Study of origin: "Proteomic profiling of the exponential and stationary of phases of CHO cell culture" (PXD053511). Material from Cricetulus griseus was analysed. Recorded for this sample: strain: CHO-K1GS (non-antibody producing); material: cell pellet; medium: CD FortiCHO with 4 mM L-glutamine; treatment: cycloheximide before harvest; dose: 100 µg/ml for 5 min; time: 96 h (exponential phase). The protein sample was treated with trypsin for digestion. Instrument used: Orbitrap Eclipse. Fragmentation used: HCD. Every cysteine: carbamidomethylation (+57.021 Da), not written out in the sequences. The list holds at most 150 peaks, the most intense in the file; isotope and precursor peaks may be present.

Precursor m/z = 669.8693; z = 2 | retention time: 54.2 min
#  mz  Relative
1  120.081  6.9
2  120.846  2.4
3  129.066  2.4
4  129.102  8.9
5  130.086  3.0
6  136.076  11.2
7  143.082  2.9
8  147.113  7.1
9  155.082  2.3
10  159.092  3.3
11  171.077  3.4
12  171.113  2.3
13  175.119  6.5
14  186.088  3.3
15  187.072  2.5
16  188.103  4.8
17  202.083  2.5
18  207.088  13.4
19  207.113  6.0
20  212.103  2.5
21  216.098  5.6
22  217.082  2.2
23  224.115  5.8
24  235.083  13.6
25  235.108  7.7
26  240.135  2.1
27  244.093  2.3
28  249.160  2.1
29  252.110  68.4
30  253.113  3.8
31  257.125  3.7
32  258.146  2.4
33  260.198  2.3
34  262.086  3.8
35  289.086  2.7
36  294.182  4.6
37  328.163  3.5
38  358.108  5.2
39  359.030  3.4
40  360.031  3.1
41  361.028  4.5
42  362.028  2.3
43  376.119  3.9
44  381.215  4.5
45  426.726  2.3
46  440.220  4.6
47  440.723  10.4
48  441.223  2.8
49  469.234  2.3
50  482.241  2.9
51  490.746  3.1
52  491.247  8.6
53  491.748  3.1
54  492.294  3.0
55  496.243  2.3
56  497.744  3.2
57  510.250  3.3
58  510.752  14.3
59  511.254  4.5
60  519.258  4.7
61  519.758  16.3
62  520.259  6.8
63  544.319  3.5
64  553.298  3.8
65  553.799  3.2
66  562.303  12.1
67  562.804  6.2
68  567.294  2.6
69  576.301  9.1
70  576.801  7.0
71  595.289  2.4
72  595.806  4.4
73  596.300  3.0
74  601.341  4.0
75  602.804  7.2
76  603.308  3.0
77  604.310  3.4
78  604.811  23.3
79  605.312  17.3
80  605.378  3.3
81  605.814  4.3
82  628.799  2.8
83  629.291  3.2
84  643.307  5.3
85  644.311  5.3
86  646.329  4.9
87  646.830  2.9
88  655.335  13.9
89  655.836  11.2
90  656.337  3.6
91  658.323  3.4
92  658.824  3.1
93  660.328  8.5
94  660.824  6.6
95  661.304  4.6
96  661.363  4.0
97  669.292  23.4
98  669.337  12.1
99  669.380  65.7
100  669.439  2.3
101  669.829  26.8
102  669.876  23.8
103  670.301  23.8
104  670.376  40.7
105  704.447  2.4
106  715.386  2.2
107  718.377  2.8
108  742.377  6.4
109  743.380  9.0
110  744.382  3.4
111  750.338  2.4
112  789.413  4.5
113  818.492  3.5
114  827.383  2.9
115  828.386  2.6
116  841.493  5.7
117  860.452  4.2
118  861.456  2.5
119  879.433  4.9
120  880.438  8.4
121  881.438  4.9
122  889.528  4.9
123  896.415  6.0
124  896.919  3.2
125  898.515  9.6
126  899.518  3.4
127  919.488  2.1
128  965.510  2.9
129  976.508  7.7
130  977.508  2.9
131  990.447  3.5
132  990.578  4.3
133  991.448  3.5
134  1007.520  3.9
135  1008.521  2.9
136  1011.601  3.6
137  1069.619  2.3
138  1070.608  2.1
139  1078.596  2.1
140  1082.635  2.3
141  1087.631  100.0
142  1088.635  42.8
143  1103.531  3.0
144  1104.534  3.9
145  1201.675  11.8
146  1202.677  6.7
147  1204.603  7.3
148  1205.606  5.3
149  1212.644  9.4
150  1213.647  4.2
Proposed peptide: HNPTANVLFLGR, probability 0.99
Modified residues: none
Molecular formula: C60H95N19O16
Explained intensity: 28%
Bonds covered: 9 of 11
Protein match: Leukocyte elastase inhibitor (Serpinb1, G3GWX6)
Precursor neutral mass: 1337.724 Da
Stretches of unproven order: F9-G11
Explained peaks:
  120.081 immonium F
  175.119 y(1)
  224.115 a(2)
  235.083 b(2)-NH3
  252.110 b(2)
  253.113 b(2) M+1
  492.294 y(4)
  544.319 y(10)^2
  601.341 y(11)^2
  605.378 y(5)
  661.363 precursor-NH3^2
  704.447 y(6)
  818.492 y(7)
  889.528 y(8)
  976.508 b(9)-H2O
  977.508 b(9)-H2O M+1
  990.578 y(9)
  1069.619 y(10)-H2O
  1070.608 y(10)-NH3
  1087.631 y(10)
  1088.635 y(10) M+1
  1201.675 y(11)
  1202.677 y(11) M+1